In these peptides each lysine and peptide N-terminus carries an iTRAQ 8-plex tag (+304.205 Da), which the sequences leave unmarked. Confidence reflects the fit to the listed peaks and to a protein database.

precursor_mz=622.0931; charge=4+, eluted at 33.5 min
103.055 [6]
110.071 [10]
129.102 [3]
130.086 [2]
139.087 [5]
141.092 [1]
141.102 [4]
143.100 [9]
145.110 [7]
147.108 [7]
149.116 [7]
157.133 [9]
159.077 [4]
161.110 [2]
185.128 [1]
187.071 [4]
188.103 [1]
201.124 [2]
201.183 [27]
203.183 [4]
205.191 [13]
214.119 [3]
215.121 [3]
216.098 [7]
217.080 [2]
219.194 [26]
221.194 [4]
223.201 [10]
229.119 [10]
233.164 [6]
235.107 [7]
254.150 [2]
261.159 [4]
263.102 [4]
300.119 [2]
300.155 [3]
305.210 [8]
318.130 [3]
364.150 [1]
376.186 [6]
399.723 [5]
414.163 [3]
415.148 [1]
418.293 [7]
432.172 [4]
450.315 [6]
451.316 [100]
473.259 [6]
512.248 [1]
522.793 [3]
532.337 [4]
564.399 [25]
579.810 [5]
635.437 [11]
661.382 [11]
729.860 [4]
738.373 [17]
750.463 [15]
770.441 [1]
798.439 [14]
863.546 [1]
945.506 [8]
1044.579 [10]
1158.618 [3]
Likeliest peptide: LNEHFVNTTDFLDAIK - very strong
Formula: C99[13C]14H177N27[15N]2O33
Calculated mass: 2484.3474 Da
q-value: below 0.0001
Protein's organism: Acanthochromis polyacanthus
Measured neutral mass: 2484.343 Da
Peaks accounted for:
| m/z | ion |
|---|---|
| 110.07 | imm H |
| 157.13 | AI-CO internal |
| 159.08 | DA-CO internal |
| 185.13 | AI internal |
| 187.07 | DA internal |
| 188.10 | NT-CO internal |
| 201.12 | LD-CO internal |
| 214.12 | VN internal |
| 216.10 | NT internal |
| 217.08 | TD internal |
| 229.12 | LD internal |
| 233.16 | FL-CO internal |
| 235.11 | DF-CO internal |
| 261.16 | FL internal |
| 263.10 | DF internal |
| 300.12 | TTD-H2O internal |
| 300.16 | LDA internal |
| 305.21 | cleaved tag |
| 318.13 | TTD internal |
| 364.15 | TDF internal |
| 376.19 | DFL internal |
| 399.72 | b4 2+ |
| 418.29 | b1 |
| 432.17 | NTTD internal |
| 451.32 | y1 |
| 473.26 | b5 2+ |
| 522.79 | b6 2+ |
| 532.34 | b2 |
| 564.40 | y2 |
| 579.81 | b7 2+ |
| 635.44 | y3 |
| 661.38 | b3 |
| 729.86 | b10-NH3 2+ |
| 738.37 | b10 2+ |
| 750.46 | y4 |
| 770.44 | a4 |
| 798.44 | b4 |
| 863.55 | y5 |
| 945.51 | b5 |
| 1044.58 | b6 |
| 1158.62 | b7 |

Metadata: Origin (species): Acanthochromis polyacanthus. Peptides were generated by digestion with trypsin. Which instrument? Q Exactive HF.